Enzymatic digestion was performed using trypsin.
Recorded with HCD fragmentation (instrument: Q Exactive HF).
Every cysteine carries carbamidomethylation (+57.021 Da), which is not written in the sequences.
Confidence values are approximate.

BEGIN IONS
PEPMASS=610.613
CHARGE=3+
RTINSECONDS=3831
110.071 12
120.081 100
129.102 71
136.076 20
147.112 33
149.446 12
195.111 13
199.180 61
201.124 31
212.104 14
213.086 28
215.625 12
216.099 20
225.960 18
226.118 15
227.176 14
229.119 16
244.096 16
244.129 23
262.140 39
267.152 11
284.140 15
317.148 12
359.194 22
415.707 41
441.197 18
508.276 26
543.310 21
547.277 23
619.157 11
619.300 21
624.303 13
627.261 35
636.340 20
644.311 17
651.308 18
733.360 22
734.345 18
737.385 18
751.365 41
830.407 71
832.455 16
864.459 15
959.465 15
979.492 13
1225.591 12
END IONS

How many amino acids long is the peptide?
It contains 15 residues.

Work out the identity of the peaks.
[(147.11, "y1"), (262.14, "y2"), (359.19, "y3"), (547.28, "y5"), (733.36, "y6"), (830.41, "y7"), (415.71, "y7^2+"), (627.26, "b5"), (129.10, "y1-H2O"), (244.13, "y2-H2O"), (267.15, "a2"), (120.08, "Imm-F")]

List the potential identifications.
FFAM[Oxidation]NPFEPWTSPDK (confidence 99%)